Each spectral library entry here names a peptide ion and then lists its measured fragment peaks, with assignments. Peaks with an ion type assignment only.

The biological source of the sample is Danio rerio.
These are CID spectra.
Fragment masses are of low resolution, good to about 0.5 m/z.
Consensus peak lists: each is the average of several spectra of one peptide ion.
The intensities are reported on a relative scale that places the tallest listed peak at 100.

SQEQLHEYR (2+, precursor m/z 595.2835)
216.0	13	b2
338.2	100	y2
345.2	13	b3
467.2	26	y3
569.2	31	b5-17
586.6	41	precursor-18^2+
604.2	57	y4
605.2	27	y4 isotope
717.4	41	y5
723.4	18	b6
827.4	11	y6-18
828.4	11	y6-17
845.4	25	y6
846.4	16	y6 isotope
852.4	48	b7
956.4	16	y7-18
974.4	32	y7
975.6	18	y7 isotope
Certainty: very strong, 99%

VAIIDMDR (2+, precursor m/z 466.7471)
143.0	8	a2
171.0	17	b2
284.2	24	b3
381.8	25	y6^2+
397.4	11	b4
421.2	19	y3
457.8	16	precursor-18^2+
536.4	70	y4
649.4	100	y5
650.4	27	y5 isotope
762.4	83	y6
763.4	22	y6 isotope
833.4	7	y7
Certainty: very strong, 99%

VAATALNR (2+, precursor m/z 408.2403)
171.0	19	b2
175.0	7	y1
272.2	3	y2-17
289.2	12	y2
314.2	13	y6-18^2+
325.2	3	b4-18
343.2	7	b4
396.2	8	b5-18
399.2	100	precursor-18^2+
402.2	31	y3
403.2	7	y3 isotope
414.4	5	b5
473.4	15	y4
474.4	5	y4 isotope
527.4	5	b6
574.4	16	y5
575.4	8	y5 isotope
624.4	4	b7-17
627.4	5	y6-18
645.4	50	y6
646.4	12	y6 isotope
716.4	4	y7
Certainty: very strong, 99%

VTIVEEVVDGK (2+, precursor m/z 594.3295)
319.2	49	y3
413.4	24	b4
418.0	39	y4
494.4	35	y9^2+
517.4	29	y5
542.2	50	b5
585.2	83	precursor-18^2+
646.4	37	y6
775.4	100	y7
776.4	37	y7 isotope
869.4	52	b8
874.6	80	y8
875.4	36	y8 isotope
987.6	81	y9
988.6	42	y9 isotope
Certainty: very strong, 99%

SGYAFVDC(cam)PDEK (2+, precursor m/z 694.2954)
308.2	20	b3
351.2	10	a4
361.2	16	b4-18
379.2	19	b4
488.2	38	y4
489.4	15	y4 isotope
498.2	10	a5
508.2	26	b5-18
526.2	31	b5
607.4	30	b6-18
625.4	41	b6
626.4	17	b6 isotope
631.4	12	y5-17
648.4	66	y5
649.4	18	y5 isotope
685.4	18	precursor-18^2+
722.4	14	b7-18
740.4	36	b7
741.4	16	b7 isotope
763.4	100	y6
764.4	55	y6 isotope
862.4	90	y7
863.4	42	y7 isotope
900.4	20	b8
1009.6	62	y8
1010.4	22	y8 isotope
1080.6	28	y9
1081.6	14	y9 isotope
1112.4	15	b10
1241.6	21	b11
Certainty: very strong, 99%